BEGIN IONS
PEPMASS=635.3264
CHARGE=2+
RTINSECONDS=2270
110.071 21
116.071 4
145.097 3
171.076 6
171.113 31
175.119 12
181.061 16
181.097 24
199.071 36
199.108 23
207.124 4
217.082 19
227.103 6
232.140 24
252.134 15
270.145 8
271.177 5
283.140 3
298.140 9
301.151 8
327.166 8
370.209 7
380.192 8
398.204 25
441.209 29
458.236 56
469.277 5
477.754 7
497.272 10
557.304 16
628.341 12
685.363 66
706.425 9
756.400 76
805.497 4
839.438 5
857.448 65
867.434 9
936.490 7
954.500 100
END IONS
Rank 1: ESVPTAGAVPEGR (prob. 99%)
Chemical formula: C53H88N16O20 | Monoisotopic mass: 1268.6361 Da | Mass error: +1.7 ppm | Bond coverage: 10 of 12 | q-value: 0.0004 | Taxon: Haloferax volcanii | Neutral mass: 1268.638 Da | Order not shown by the fragments: E1-S2, P10-E11
Interpreted peaks: int AV 171.113 | y1 175.119 | int PT-H2O 181.097 | b2-H2O 199.071 | int PT 199.108 | b2 217.082 | int PE 227.103 | y2 232.140 | int PTA-H2O 252.134 | int PTA 270.145 | b3-H2O 298.140 | int TAGA 301.151 | int PTAG 327.166 | int PTAGA 398.204 | y4-NH3 441.209 | y4 458.236 | y10^2+ 477.754 | int PTAGAV 497.272 | y5 557.304 | y6 628.341 | y7 685.363 | y8 756.400 | y9-H2O 839.438 | y9 857.448 | y10-H2O 936.490 | y10 954.500

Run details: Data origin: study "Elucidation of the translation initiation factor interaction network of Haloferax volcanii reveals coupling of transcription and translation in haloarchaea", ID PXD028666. The sample was taken from Haloferax volcanii. The sample: material: cytoplasmic extract, nickel affinity eluate; extract: His6-tag co-affinity isolation, tryptic digest. The peptides result from digestion with trypsin. Note that the data were acquired on LTQ Orbitrap Velos with HCD fragmentation.